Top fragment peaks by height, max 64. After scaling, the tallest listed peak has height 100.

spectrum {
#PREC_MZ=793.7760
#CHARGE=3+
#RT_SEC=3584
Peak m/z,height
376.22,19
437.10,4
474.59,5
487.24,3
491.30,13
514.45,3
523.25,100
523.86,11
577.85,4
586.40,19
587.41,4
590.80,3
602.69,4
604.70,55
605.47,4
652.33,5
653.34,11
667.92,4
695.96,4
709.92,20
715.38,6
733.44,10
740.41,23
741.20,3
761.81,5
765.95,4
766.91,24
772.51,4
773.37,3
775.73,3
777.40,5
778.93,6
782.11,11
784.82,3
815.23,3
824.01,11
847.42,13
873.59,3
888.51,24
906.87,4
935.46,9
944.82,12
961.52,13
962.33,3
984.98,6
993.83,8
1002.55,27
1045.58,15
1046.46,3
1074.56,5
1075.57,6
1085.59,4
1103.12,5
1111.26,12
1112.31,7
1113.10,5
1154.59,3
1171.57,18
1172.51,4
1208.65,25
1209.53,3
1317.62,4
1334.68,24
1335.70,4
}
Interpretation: [+229.1629]-K[+229.1629]TGQGDYPLNNELDK[+229.1629] (99%)
Monoisotopic mass: 2378.3050 Da | Bond coverage: 10 of 14 | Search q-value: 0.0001 | From protein: E3 UFM1-protein ligase 1 (UFL1, O94874) | Position in protein: 745-759 | Measured neutral mass: 2378.306 Da | Stretches of unproven order: K1-Q4, G5-D6
Annotated peaks:
376.22 → y1 +K[+229.1629]
491.30 → y2 +D
733.44 → y4 +EL
847.42 → y5 +N
961.52 → y6 +N
1074.56 → y7 +L
1171.57 → y8 +P
1334.68 → y9 +Y
667.92 → y9(2+)
873.59 → b4
1045.58 → b6 +GD
523.25 → b6(2+)
1208.65 → b7 +Y
604.70 → b7(2+)
653.34 → b8(2+) +P
709.92 → b9(2+) +L
766.91 → b10(2+) +N
824.01 → b11(2+) +N
888.51 → b12(2+) +E
944.82 → b13(2+) +L
1002.55 → b14(2+) +D
715.38 → y4-H2O
1154.59 → y8-NH3
586.40 → y8(2+) or y3-H2O
962.33 → y6 iso1
1046.46 → b6 iso1
1172.51 → y8 iso1
1209.53 → b7 iso1
1335.70 → y9 iso1

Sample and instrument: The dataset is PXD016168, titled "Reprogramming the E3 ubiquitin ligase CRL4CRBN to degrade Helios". This one is from Homo sapiens. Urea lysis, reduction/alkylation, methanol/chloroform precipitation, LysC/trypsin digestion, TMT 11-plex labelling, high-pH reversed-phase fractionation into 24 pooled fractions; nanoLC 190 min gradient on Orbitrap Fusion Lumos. The sample: run type: fraction series; strain: Jurkat; material: cells; health: T-cell acute lymphoblastic leukemia cell line; time: 4 hours; tmt channels: vehicle (DMSO) x3, ALV1 1 µM, ALV2 1 µM; fraction: 6. The digesting enzyme was trypsin. Spectra were acquired by CID fragmentation; the instrument was Orbitrap Fusion Lumos. Fragments were measured at unit resolution, so match them within 0.5 m/z.